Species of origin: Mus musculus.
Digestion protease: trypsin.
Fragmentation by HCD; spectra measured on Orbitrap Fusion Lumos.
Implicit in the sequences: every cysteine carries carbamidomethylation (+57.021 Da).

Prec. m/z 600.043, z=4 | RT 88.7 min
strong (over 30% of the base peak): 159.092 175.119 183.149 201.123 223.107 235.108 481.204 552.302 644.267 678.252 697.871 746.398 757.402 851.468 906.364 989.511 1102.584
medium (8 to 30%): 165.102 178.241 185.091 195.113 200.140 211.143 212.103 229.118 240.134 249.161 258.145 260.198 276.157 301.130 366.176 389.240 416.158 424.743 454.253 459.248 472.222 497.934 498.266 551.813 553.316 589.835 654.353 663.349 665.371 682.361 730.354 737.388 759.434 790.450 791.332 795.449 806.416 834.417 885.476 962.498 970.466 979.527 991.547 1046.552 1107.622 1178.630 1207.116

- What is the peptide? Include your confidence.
  DFYHDLDPSEAKQWLYLEK
Estimated probability: 99%

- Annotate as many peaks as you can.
  235.108: a2; 906.364: b7; 697.871: y11^2; 678.252: b5; 481.204: int HDLD; 552.302: y4; 746.398: y12^2; 159.092: imm. W; 851.468: y6; 276.157: y2; 498.266: y12^3 isotope; 497.934: y12^3; 589.835: y9^2; 654.353: y10^2; 979.527: y7; 258.145: y2-18; 389.240: y3; 366.176: int HDL; 791.332: b6; 416.158: int YHD; 962.498: y7-17; 1107.622: y8; 737.388: y12-18^2

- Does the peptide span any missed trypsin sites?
  Total missed: 1 (after K12).

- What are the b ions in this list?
  b5, b6 and b7.